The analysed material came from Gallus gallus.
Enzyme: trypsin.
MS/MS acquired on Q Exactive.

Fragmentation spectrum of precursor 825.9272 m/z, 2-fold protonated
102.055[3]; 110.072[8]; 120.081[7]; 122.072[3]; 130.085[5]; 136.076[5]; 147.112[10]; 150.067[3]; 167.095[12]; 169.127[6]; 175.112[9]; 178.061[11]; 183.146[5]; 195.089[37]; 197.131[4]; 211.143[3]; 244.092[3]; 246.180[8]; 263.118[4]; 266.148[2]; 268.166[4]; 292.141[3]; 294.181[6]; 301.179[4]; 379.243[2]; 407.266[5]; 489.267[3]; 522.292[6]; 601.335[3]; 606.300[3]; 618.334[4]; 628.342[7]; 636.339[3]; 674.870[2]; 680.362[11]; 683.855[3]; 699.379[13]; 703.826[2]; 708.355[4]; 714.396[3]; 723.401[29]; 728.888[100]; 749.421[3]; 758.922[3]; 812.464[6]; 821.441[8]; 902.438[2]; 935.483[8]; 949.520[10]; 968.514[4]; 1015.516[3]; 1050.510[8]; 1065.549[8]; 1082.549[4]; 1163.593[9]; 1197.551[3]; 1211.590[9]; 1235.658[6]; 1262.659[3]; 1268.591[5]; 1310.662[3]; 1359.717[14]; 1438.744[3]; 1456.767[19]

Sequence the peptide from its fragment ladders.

The precursor ion (m/z 825.9272, charge 2+) has a neutral mass of 1649.840 Da.

Beginning at water plus a proton (19.018), read the y ions from the C-terminus:
y1 147.112: +128.094 = K
y2 246.180: +99.068 = V
y4 489.267: +243.087 = a gap consistent with D + Q, or E + N, or G + W
y5 636.339: +147.072 = F
y6 749.421: +113.082 = L/I
y? 935.483: +186.062 = a gap consistent with W, or A + D, or E + G
y? 1050.510: +115.027 = D
y? 1163.593: +113.083 = L/I
y? 1262.659: +99.066 = V
y? 1359.717: +97.058 = P
y? 1456.767: +97.050 = P
From the last y ion to the intact peptide (MH+): 194.08 = a gap consistent with G + H

b ions, from the N-terminus, starting at a proton (1.007):
b2 195.089: +194.082 = a gap consistent with G + H
b3 292.141: +97.052 = P
b? 902.438: +610.297 = a gap (residues unknown)
b? 1015.516: +113.078 = L/I

Combined: (194.082 Da)PPVLD(186.062 Da)LF(243.087 Da)VK. These steps give only the mass of each gap. L = Leu or Ile.

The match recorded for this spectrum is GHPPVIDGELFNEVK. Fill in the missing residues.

- GH: calculated 194.080, observed 194.082
- GE: calculated 186.064, observed 186.062
- NE: calculated 243.086, observed 243.087
Calculated mass 1649.841 Da; observed 1649.840 Da.

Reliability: high
Fragment annotation: Imm-E (102.06), Imm-H (110.07), Imm-F (120.08), y1-NH3 (130.09), y1 (147.11), a2 (167.10), b2 (195.09), int. NE (244.09), y2 (246.18), b3 (292.14), int. PPV (294.18), int. PPVI (407.27), y4 (489.27), int. PPVID (522.29), y5 (636.34), y12(2+) (680.36), y13(2+) (728.89), y6 (749.42), b9 (902.44), y8 (935.48), b10 (1015.52), y9 (1050.51), y10 (1163.59), y11 (1262.66), y12 (1359.72), y13-H2O (1438.74), y13 (1456.77)